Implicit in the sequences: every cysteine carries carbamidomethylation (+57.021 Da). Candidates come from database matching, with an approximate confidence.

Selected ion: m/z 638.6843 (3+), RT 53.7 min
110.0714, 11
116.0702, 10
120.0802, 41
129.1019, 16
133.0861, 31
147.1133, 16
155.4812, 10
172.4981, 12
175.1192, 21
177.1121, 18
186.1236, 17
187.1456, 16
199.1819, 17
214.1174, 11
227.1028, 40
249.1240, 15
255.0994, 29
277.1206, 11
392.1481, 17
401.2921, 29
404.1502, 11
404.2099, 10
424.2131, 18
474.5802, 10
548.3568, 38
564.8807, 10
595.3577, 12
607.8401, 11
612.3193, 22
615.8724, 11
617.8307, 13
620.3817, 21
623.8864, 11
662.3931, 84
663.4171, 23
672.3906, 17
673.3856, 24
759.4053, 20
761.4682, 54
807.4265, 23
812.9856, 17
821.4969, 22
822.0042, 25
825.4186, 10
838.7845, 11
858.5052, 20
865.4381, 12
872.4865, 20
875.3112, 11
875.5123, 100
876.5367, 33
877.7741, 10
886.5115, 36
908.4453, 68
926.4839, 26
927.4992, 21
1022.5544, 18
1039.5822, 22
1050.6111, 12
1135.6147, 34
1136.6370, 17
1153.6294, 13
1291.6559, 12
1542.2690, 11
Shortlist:
1) [+42.0106]-TELRPGETLNVNFLLR 0.90
Formula: C85H140N24O26; Precursor error: -3.1 ppm; Protein match: Complement C3 (C3, P01024); Organism: Homo sapiens; Observed mass: 1913.031 Da
Ion assignments:
110.0714, 11 = ?
116.0702, 10 = a1
120.0802, 41 = imm F
129.1019, 16 = ?
133.0861, 31 = ?
147.1133, 16 = ?
155.4812, 10 = ?
172.4981, 12 = ?
175.1192, 21 = y1
177.1121, 18 = ?
186.1236, 17 = ?
187.1456, 16 = ?
199.1819, 17 = ?
214.1174, 11 = ?
227.1028, 40 = ?
249.1240, 15 = ?
255.0994, 29 = b2-H2O
277.1206, 11 = ?
392.1481, 17 = ?
401.2921, 29 = y3
404.1502, 11 = ?
404.2099, 10 = ?
424.2131, 18 = ?
474.5802, 10 = ?
548.3568, 38 = y4
564.8807, 10 = ?
595.3577, 12 = ?
607.8401, 11 = ?
612.3193, 22 = ?
615.8724, 11 = ?
617.8307, 13 = b11-H2O^2
620.3817, 21 = ?
623.8864, 11 = ?
662.3931, 84 = ?
663.4171, 23 = ?
672.3906, 17 = ?
673.3856, 24 = ?
759.4053, 20 = ?
761.4682, 54 = y6
807.4265, 23 = ?
812.9856, 17 = ?
821.4969, 22 = ?
822.0042, 25 = ?
825.4186, 10 = b7
838.7845, 11 = ?
858.5052, 20 = ?
865.4381, 12 = ?
872.4865, 20 = ?
875.3112, 11 = ?
875.5123, 100 = y7
876.5367, 33 = ?
877.7741, 10 = ?
886.5115, 36 = ?
908.4453, 68 = b8-H2O
926.4839, 26 = ?
927.4992, 21 = ?
1022.5544, 18 = ?
1039.5822, 22 = ?
1050.6111, 12 = ?
1135.6147, 34 = ?
1136.6370, 17 = ?
1153.6294, 13 = ?
1291.6559, 12 = ?
1542.2690, 11 = ?

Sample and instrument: Source organism: Homo sapiens. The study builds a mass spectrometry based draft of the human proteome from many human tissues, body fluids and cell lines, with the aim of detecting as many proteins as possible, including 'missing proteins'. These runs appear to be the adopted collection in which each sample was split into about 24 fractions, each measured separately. The digesting enzyme was trypsin. The technique used to fragment the peptides was HCD.